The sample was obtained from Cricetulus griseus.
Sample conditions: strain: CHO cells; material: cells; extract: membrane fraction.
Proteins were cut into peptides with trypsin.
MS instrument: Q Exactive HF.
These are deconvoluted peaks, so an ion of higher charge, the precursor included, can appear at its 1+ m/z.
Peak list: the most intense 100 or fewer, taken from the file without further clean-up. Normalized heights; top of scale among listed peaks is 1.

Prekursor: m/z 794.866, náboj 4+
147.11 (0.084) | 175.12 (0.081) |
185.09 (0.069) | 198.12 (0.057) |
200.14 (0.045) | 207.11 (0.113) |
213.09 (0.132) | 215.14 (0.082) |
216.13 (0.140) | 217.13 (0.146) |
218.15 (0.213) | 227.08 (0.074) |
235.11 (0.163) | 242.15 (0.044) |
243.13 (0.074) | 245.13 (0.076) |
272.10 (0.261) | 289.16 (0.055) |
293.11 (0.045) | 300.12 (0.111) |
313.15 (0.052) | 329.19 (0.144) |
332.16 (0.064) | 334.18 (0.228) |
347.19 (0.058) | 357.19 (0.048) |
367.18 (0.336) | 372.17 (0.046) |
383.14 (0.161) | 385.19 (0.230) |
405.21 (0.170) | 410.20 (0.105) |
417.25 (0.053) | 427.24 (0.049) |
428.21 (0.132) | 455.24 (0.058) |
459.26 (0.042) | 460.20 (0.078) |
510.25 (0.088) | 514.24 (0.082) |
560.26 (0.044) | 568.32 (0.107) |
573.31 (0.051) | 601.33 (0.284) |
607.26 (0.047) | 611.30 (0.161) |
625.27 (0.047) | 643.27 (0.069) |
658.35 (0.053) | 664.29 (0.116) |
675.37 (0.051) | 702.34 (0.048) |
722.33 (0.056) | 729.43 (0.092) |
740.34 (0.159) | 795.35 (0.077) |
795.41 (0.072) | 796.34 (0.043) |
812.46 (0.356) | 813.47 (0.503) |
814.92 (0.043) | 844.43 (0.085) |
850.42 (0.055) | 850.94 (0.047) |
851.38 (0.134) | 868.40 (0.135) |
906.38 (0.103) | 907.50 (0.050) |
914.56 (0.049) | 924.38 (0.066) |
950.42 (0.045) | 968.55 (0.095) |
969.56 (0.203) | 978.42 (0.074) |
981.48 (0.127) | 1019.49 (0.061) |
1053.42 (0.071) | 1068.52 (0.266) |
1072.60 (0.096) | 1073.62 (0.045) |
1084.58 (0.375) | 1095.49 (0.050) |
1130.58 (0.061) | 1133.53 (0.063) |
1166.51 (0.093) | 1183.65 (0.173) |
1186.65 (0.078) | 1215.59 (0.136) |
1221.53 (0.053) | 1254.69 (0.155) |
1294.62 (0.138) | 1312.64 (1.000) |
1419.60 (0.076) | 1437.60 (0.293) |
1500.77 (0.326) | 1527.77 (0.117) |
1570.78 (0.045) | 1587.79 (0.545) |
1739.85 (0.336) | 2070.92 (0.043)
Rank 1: C(+39.99)KLEEMGFKDTDPDSKPFSLQETYEAK (confidence 0.75); else none of these (confidence 0.25)
Measured neutral mass: 3175.435 Da
Assignments:
| m/z | ion |
|---|---|
| 147.11 | y1 |
| 218.15 | y2 |
| 347.19 | y3 |
| 510.25 | y4 |
| 611.30 | y5 |
| 740.34 | y6 |
| 868.40 | y7 |
| 981.48 | y8 |
| 1068.52 | y9 |
| 1215.59 | y10 |
| 1312.64 | y11 |
| 1527.77 | y13 |
| 1739.85 | y15 |
| 272.10 | b2 |
| 385.19 | b3 |
| 514.24 | b4 |
| 643.27 | b5 |
| 1221.53 | b10 |
| 1437.60 | b12 |
| 200.14 | y2-H2O |
| 722.33 | y6-H2O |
| 851.38 | y7-NH3 |
| 1294.62 | y11-H2O |
| 367.18 | b3-H2O |
| 625.27 | b5-H2O |
| 1419.60 | b12-H2O |
| 357.19 | a3 |
| 300.12 | internal PDS |
| 332.16 | internal PFS |
| 372.17 | internal LEE |
| 428.21 | internal PDSK |
| 460.20 | internal KDTD |
| 702.34 | internal PFSLQE |